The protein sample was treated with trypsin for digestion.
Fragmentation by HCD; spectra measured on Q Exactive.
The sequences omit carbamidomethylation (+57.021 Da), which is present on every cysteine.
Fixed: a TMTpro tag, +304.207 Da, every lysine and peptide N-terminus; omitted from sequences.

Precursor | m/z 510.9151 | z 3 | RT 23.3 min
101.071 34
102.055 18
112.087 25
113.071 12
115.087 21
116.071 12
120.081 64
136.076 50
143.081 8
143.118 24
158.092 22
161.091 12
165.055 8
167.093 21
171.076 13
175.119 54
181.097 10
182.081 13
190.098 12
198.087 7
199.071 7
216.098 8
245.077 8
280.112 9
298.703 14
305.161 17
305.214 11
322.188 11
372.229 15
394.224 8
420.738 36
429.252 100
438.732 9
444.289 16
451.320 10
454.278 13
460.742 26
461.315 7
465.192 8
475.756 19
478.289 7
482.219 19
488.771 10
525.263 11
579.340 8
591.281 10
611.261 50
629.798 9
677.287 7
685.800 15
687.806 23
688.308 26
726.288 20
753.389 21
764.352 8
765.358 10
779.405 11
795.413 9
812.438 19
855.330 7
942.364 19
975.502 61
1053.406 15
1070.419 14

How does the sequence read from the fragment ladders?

The neutral mass calculated from the precursor m/z 510.9151 and charge 3+ is 1529.723 Da.

y ladder, read from the C-terminal end, beginning with water plus a proton (19.018):
y1 175.119: +156.101 = R
y2 322.188: +147.069 = F
y3 482.219: +160.031 = C(+57.02)
y4 611.261: +129.042 = E
y5 726.288: +115.027 = D
y6 855.330: +129.042 = E
y7 942.364: +87.034 = S
y8 1070.419: +128.055 = Q
Between the last y ion and the whole peptide (MH+): 460.31 = R with the terminal +304.21

RQSEDECFR is the matched peptide, and its calculated mass is 1529.722 Da.

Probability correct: 99%
What each peak is:
* 101.07 = imm Q
* 102.06 = imm E
* 112.09 = imm R-NH3
* 120.08 = imm F
* 158.09 = y_1-NH3
* 175.12 = y_1
* 305.16 = y_2-NH3
* 305.21 = tag ion
* 322.19 = y_2
* 394.22 = b_4-H2O++
* 460.74 = b_5++
* 461.32 = b_1
* 465.19 = y_3-NH3
* 482.22 = y_3
* 525.26 = b_6++
* 611.26 = y_4
* 726.29 = y_5
* 855.33 = y_6
* 942.36 = y_7
* 1070.42 = y_8